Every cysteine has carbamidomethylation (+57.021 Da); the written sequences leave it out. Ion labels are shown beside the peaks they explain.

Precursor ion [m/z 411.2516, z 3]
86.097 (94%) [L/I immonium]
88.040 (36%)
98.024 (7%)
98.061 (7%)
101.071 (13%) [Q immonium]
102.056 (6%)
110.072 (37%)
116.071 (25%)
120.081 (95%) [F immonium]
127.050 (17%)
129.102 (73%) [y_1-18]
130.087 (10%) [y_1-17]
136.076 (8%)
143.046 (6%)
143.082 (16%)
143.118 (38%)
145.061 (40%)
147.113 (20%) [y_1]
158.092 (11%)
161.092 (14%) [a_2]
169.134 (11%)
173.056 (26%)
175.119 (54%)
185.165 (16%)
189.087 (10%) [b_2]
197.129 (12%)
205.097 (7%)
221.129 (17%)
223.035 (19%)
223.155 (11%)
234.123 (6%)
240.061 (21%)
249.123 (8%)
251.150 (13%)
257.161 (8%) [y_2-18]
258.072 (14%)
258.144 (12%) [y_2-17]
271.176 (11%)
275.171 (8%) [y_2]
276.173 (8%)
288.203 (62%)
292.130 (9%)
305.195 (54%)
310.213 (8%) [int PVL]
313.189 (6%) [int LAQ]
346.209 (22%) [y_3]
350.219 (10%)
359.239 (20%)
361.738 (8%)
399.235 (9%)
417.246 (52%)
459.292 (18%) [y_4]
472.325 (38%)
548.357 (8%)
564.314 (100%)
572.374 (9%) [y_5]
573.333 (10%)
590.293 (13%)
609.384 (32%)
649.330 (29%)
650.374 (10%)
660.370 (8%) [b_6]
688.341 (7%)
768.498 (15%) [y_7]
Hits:
  STFKPVLLAQK: 0.99
Modifications: none; Elemental formula: C58H98N14O15; Calculated monoisotopic mass: 1230.7336 Da; Precursor mass error: -0.5 ppm; Backbone bonds with an ion: 7 of 10; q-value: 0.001

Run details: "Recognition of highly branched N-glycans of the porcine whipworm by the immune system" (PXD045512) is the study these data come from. Sample: Trichuris suis. Proteins were proteolysed with trypsin. The mass spectrometer used for acquisition was Q Exactive.